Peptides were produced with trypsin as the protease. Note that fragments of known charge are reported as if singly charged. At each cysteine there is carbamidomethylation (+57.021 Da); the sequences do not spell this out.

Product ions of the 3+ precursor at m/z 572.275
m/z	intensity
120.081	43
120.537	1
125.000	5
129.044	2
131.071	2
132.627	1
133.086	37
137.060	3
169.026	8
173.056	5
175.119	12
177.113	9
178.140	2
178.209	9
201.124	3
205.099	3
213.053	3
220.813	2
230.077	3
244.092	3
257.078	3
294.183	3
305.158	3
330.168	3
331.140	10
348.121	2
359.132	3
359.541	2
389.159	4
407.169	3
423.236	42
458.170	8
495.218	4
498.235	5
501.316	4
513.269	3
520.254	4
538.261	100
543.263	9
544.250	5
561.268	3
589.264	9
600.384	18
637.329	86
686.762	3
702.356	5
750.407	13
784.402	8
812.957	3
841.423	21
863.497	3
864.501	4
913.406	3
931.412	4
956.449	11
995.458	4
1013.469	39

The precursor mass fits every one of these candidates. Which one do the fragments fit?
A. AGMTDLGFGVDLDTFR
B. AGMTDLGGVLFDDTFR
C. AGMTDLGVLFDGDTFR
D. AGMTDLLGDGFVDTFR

D = AGMTDLLGDGFVDTFR. b and y ions that find a matching peak: 4 for A, 4 for B, 4 for C and 11 for D.

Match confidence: 99%
Fragment ions:
immonium F: 120.081
internal GD: 173.056
y1: 175.119
internal GF: 205.099
internal GDG: 230.077
y2-17: 305.158
internal TDL: 330.168
internal MTD: 348.121
y3: 423.236
b5-18: 458.170
y9-18(2+): 498.235
y4-18: 520.254
y4: 538.261
a6: 561.268
b6: 589.264
y5: 637.329
b7: 702.356
y6: 784.402
y7: 841.423
b10-18: 913.406
b10: 931.412
y8: 956.449
y9-18: 995.458
y9: 1013.469